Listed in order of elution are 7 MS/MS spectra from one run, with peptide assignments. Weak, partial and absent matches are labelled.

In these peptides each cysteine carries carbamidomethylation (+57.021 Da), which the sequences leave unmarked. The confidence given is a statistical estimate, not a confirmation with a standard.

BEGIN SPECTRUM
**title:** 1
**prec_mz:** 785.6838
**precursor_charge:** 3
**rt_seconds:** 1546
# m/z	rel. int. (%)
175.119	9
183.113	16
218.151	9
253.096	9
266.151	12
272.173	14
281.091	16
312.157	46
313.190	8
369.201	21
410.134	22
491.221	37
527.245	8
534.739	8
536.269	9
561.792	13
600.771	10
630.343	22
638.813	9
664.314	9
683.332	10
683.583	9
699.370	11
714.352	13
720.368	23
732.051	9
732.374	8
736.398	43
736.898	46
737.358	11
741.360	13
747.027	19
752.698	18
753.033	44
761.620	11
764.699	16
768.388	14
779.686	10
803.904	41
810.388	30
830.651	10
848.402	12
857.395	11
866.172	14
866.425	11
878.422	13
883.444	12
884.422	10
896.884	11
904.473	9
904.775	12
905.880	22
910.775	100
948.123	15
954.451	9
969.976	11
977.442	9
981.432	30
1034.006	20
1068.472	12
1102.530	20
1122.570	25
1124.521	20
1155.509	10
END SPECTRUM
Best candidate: GLKKDSFS[Phospho]QESSPSS[Phospho]PSDLAK (40%); alternatively GLKKDS[Phospho]FSQESSPSS[Phospho]PSDLAK (35%); alternatively something unlisted (25%)
The fragments leave the site open.
Fragment matches (best match): 218.15 -> y_2, 491.22 -> y_9 2+, 527.25 -> b_9-H2O 2+, 534.74 -> y_10 2+, 600.77 -> b_10 2+, 630.34 -> y_6, 638.81 -> b_12-H3PO4 2+, 699.37 -> y_7-H3PO4, 753.03 -> prec-H3PO4 3+, 779.69 -> prec-H2O 3+, 883.44 -> y_9-H3PO4, 981.43 -> y_9, 1068.47 -> y_10, 1155.51 -> y_11

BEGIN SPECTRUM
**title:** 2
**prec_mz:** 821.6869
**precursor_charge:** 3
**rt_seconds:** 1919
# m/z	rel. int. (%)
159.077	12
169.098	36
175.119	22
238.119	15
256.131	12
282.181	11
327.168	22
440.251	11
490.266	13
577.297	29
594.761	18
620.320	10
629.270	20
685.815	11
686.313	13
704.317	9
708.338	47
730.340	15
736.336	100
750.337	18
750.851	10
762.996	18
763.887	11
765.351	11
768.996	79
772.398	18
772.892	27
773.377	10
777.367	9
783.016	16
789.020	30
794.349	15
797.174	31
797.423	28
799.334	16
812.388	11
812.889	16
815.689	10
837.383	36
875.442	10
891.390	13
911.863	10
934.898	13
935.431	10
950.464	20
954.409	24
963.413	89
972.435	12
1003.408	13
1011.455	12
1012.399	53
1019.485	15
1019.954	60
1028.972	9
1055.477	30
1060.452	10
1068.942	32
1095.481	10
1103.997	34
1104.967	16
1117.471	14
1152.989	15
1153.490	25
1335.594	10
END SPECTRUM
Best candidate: ASPALGSGHHDGSGDS[Phospho]LEMSSLDR (98%)
Fragment matches: 159.08 -> b_2, 169.10 -> PA internal, 175.12 -> y_1, 238.12 -> b_3-H2O, 256.13 -> b_3, 282.18 -> PAL internal, 327.17 -> b_4, 440.25 -> b_5, 490.27 -> y_4, 577.30 -> y_5, 708.34 -> y_6, 769.00 -> y_22 3+, 789.02 -> prec-H3PO4 3+, 794.35 -> y_15-H3PO4 2+, 815.69 -> prec-H2O 3+, 837.38 -> y_7, 891.39 -> y_17-H3PO4 2+, 911.86 -> y_16 2+, 934.90 -> y_18-H3PO4 2+, 950.46 -> y_8, 963.41 -> y_19-H3PO4 2+, 1012.40 -> y_19 2+, 1019.49 -> y_9-H3PO4, 1019.95 -> y_20-H3PO4 2+, 1055.48 -> y_21-H3PO4 2+, 1068.94 -> y_20 2+, 1104.00 -> y_22-H3PO4 2+, 1117.47 -> y_9, 1152.99 -> y_22 2+, 1153.49 -> y_22 2+ isotope, 1335.59 -> y_13-H3PO4

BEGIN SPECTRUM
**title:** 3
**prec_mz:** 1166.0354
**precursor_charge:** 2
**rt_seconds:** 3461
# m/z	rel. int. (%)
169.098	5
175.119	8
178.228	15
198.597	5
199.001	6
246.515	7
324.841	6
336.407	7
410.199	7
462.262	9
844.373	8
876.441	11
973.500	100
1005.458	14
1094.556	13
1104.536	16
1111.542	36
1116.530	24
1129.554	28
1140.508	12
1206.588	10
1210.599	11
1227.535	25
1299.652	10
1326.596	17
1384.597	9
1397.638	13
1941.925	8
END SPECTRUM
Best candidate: VFSGGEDLEAVSS[Phospho]PPTSESLSR (90%)
Fragment matches: 175.12 -> y_1, 462.26 -> y_4, 876.44 -> y_8, 973.50 -> y_9, 1005.46 -> b_10, 1104.54 -> b_11, 1129.55 -> y_11-H3PO4, 1140.51 -> y_10, 1227.54 -> y_11, 1299.65 -> y_13-H3PO4, 1326.60 -> y_12, 1397.64 -> y_13

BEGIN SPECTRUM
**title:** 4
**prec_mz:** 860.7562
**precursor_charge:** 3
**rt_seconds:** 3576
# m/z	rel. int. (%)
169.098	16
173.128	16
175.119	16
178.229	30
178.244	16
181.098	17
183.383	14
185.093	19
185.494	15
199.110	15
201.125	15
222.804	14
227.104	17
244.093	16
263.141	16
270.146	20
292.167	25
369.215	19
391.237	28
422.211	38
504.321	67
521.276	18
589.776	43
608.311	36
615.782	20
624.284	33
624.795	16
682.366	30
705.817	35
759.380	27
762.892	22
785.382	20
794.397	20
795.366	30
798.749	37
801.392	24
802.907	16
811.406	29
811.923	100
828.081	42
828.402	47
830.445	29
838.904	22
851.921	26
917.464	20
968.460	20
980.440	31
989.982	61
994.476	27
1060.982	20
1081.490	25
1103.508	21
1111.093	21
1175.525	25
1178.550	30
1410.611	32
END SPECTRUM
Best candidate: VYKLPTAVSLYS[Phospho]PTDEQSVM[Oxidation]QK (85%); alternatively VYKLPTAVS[Phospho]LYSPTDEQSVM[Oxidation]QK (10%)
The fragments leave the site open.
Fragment matches (best match): 263.14 -> b_2, 270.15 -> PTA internal, 369.22 -> PTAV internal, 391.24 -> b_3, 422.21 -> y_3, 504.32 -> b_4, 521.28 -> y_4, 589.78 -> y_10 2+, 608.31 -> y_5, 624.28 -> y_11-H3PO4 2+, 705.82 -> y_12-H3PO4 2+, 980.44 -> y_8, 989.98 -> y_18-H3PO4 2+, 1081.49 -> y_9, 1178.55 -> y_10

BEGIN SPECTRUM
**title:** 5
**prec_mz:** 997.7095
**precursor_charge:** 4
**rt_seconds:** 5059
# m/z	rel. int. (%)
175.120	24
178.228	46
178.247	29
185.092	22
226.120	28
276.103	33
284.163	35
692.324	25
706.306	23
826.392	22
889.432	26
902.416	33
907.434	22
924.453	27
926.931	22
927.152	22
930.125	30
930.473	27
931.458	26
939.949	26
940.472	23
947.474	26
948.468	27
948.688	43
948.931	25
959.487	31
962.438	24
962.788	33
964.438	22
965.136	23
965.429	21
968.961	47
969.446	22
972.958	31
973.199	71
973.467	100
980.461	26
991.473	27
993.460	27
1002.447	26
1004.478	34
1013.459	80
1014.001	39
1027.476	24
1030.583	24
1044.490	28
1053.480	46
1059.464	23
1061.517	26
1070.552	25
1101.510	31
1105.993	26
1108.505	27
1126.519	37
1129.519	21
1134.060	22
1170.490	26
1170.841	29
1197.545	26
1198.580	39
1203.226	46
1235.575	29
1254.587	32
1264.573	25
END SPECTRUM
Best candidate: VPSPVSSEDDLQEEEQLEQAIKEHLGPGSS[Phospho]QEMER (45%); alternatively VPSPVSSEDDLQEEEQLEQAIKEHLGPGS[Phospho]SQEMER (40%)
The fragments leave the site open.
Fragment matches (best match): 175.12 -> y_1, 284.16 -> b_3, 939.95 -> y_17-H3PO4 2+, 973.20 -> prec-H3PO4 4+, 980.46 -> y_17-NH3 2+, 993.46 -> prec-NH3 4+, 1002.45 -> y_9-H3PO4, 1004.48 -> y_18-H3PO4 2+, 1013.46 -> b_10, 1044.49 -> y_18-H2O 2+, 1053.48 -> y_18 2+, 1059.46 -> y_10-H3PO4, 1101.51 -> y_19-NH3 2+, 1108.51 -> b_11-H2O, 1126.52 -> b_11, 1203.23 -> y_31 3+, 1235.58 -> y_32 3+, 1254.59 -> b_12, 1264.57 -> y_33 3+

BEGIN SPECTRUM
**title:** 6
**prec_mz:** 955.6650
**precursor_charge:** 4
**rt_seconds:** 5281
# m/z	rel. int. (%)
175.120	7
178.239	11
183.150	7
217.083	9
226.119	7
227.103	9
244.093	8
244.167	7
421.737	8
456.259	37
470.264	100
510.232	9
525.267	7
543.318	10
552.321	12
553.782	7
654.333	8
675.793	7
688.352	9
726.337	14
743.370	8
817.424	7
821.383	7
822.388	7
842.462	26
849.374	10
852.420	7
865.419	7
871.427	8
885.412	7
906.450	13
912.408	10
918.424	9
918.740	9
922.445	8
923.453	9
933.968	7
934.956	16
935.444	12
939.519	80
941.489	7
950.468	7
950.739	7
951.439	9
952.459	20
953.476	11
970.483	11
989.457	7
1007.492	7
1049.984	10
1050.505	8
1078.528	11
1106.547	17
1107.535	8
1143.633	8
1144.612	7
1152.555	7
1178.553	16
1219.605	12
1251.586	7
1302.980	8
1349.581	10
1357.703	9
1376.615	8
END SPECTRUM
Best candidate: GHDLSPLASDILTNTS[Phospho]GS[Phospho]M[Oxidation]DEGDDYLPPTTPAVEK (15%); alternatively GHDLSPLASDILT[Phospho]NTS[Phospho]GSM[Oxidation]DEGDDYLPPTTPAVEK (10%); alternatively GHDLSPLASDILT[Phospho]NTSGS[Phospho]M[Oxidation]DEGDDYLPPTTPAVEK (5%); alternatively GHDLSPLASDILTNT[Phospho]S[Phospho]GSM[Oxidation]DEGDDYLPPTTPAVEK (5%); alternatively something unlisted (65%)
The fragments leave the site open.
Fragment matches (best match): 421.74 -> y_8 2+, 470.26 -> y_9 2+, 510.23 -> b_5, 543.32 -> y_5, 553.78 -> b_11 2+, 743.37 -> y_14-NH3 2+, 842.46 -> y_8, 939.52 -> y_9, 1106.55 -> b_11, 1302.98 -> b_24 2+

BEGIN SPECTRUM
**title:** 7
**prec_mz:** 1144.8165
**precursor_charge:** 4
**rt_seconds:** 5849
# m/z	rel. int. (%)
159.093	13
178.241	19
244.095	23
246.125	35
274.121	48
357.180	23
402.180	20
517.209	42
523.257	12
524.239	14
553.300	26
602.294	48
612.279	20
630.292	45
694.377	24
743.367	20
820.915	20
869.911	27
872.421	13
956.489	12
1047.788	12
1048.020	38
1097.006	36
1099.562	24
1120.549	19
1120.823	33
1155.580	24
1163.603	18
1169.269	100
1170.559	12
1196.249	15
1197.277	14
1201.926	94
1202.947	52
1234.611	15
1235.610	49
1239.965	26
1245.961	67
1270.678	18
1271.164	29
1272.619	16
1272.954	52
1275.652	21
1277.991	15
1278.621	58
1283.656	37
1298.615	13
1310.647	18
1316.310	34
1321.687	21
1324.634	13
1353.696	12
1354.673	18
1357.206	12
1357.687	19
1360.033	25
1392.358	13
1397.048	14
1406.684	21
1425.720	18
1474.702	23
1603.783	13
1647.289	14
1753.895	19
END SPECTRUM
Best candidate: SWQDLIETPLTSSGLHYLQTLPLEDSVFSDSAAIS[Phospho]PEHRR (80%); alternatively SWQDLIETPLTSSGLHYLQTLPLEDSVFSDS[Phospho]AAISPEHRR (5%)
The fragments leave the site open.
Fragment matches (best match): 159.09 -> W immonium, 244.10 -> QD internal, 246.13 -> a_2, 274.12 -> b_2, 357.18 -> QDL internal, 402.18 -> b_3, 517.21 -> b_4, 523.26 -> y_8 2+, 553.30 -> y_10-H3PO4 2+, 602.29 -> y_10 2+, 612.28 -> b_5-H2O, 630.29 -> b_5, 694.38 -> y_5, 743.37 -> b_6, 820.92 -> y_15-H3PO4 2+, 869.91 -> y_15 2+, 872.42 -> b_7, 1048.02 -> y_19-H3PO4 2+, 1097.01 -> y_19 2+, 1201.93 -> y_32 3+, 1235.61 -> y_33 3+, 1275.65 -> y_23-H3PO4 2+, 1278.62 -> y_34 3+, 1316.31 -> y_35 3+, 1324.63 -> y_23 2+, 1353.70 -> b_24-NH3 2+, 1354.67 -> b_12-NH3, 1357.21 -> y_24-H3PO4 2+, 1392.36 -> y_37 3+, 1425.72 -> y_25-H3PO4 2+, 1474.70 -> y_25 2+

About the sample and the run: The sample derives from Mus musculus. Digestion was done with trypsin. Recorded with HCD fragmentation (instrument: Orbitrap Fusion Lumos).